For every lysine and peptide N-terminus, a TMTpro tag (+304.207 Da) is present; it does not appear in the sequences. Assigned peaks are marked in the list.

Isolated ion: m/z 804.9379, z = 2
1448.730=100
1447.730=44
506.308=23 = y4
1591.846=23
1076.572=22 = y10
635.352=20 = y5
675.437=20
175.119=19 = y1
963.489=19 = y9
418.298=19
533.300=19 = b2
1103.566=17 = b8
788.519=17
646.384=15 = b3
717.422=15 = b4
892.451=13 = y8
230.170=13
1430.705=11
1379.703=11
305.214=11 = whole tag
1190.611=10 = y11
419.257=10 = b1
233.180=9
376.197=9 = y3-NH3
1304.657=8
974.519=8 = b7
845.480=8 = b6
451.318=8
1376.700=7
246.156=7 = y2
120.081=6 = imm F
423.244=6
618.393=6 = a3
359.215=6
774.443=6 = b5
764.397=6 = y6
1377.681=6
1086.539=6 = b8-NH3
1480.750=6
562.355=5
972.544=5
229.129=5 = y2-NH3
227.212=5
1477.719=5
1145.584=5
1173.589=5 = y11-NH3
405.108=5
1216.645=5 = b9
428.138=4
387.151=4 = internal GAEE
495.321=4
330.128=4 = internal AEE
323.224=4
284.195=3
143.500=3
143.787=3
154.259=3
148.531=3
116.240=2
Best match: NNLAGAEELFAR (almost certain, 99%)
Mods: only the fixed ones
Mass error: +1.3 ppm
Matched intensity: 44%
Bonds covered: 11 of 11
Order not fixed by the main ion series: none

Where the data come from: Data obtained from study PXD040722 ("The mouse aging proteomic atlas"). Sample: Mus musculus. Experimental condition: strain: C57BL/6J; genotype: wild type; mixed in run: ages 6, 15, 24 and 30 months. Proteolytic enzyme: trypsin. The data come from Orbitrap Fusion Lumos.